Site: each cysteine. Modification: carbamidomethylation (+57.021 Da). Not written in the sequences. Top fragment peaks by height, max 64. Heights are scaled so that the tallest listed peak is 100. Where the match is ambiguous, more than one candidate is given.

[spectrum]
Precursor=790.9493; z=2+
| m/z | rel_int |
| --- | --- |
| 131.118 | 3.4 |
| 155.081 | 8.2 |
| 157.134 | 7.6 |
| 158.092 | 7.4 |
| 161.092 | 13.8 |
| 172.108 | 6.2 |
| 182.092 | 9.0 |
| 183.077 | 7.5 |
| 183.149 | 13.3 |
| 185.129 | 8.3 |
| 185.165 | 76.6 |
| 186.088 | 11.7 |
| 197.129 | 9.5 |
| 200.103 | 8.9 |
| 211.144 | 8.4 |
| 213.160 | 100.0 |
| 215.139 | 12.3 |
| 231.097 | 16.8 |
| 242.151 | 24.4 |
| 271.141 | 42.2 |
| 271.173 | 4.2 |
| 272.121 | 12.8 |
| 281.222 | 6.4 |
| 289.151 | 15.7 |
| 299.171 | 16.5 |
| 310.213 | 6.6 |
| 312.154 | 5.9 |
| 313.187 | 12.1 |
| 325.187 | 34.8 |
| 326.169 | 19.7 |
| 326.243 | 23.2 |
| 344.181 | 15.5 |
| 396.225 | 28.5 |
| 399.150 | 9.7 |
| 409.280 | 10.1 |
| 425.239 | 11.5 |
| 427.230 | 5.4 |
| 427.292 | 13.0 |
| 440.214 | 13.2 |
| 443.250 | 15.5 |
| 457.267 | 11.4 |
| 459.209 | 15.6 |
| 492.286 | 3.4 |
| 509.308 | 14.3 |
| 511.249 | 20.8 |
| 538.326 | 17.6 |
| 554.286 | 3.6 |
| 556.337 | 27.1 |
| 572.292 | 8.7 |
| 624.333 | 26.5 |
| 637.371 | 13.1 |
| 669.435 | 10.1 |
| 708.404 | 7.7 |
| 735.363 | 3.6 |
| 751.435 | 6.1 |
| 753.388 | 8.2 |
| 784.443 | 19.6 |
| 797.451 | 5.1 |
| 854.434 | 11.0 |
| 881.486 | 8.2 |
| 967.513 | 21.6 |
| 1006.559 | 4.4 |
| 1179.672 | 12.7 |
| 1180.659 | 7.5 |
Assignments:
y2 161.09
a2 185.17
b2 213.16
y3-H2O 271.14
y3-NH3 272.12
y3 289.15
internal-INA 299.17
internal-ALQ 313.19
internal-PIN 325.19
internal-IDP 326.17
b3 326.24
internal-ITE 344.18
internal-PINA 396.23
b4-H2O 409.28
internal-NALQ 427.23
b4 427.29
internal-DPIN 440.21
internal-IITE 457.27
internal-TEID 459.21
internal-PINAL 509.31
b5-H2O 538.33
b5 556.34
internal-PINALQ 637.37
b7 784.44
y8 797.45
b8 881.49
b11 1179.67
Best candidate: VIITEIDPINALQAA 99%
Mods: none
Formula: C71H121N17O23
Monoisotopic mass: 1579.8821 Da
Precursor mass error: +1.2 ppm
Share of listed intensity explained: 62%
Bond coverage: 9 of 14
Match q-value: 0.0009
Source protein: Adenosylhomocysteinase (BJF96_g5168, A0A2J8F7L7)
Position in protein: 242-256
Precursor neutral mass: 1579.884 Da
Residues the ladder does not order: V1-I2, I6-D7, I9-A11

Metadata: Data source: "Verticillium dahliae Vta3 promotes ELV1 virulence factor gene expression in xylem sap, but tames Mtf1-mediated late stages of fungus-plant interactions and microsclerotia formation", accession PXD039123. The sample was prepared from Verticillium dahliae JR2. Mycelium grown 5 days in potato dextrose medium; protein extraction, GFP-Trap agarose pull-down, chloroform-methanol extraction, trypsin digest with RapiGest, StageTip cleanup; nanoLC-MS/MS on Q Exactive HF (HCD), MaxQuant/Perseus label-free analysis. Conditions of this sample: strain: JR2; material: mycelium; medium: potato dextrose medium; time: 5 days growth; extract: GFP-Trap pull-down eluate. Proteolytic enzyme: trypsin. MS used: Q Exactive HF. Peaks come from MaxQuant's processed lists, in which most multiply charged fragments are given as 1+.